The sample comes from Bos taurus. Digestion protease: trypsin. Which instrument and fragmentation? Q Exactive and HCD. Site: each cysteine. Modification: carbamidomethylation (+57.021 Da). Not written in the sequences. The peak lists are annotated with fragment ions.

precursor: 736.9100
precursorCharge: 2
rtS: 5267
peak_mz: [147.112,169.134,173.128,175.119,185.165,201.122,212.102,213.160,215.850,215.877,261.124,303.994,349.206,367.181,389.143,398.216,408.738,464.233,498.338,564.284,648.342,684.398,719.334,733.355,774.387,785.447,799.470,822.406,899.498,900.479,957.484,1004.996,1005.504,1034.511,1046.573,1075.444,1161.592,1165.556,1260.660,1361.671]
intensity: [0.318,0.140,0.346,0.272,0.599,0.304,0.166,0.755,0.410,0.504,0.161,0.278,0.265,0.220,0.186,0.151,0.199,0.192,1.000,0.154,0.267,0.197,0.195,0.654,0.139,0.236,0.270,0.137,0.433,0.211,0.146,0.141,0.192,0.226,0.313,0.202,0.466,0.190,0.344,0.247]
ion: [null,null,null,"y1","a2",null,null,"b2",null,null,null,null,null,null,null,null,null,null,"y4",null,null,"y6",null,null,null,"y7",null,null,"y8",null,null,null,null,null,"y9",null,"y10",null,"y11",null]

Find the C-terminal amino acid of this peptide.
R, arginine.

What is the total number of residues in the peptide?
A total of 13 residues.

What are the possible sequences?
VIVDFNTADPLIR
Confidence: very strong, 99%
Probably mixed in: LSPNSLVHPVMSTLPELSCK (3+), giving y1 147.112, b2 201.122, y6 733.355, y9 1034.511, y10 1165.556, y12 1361.671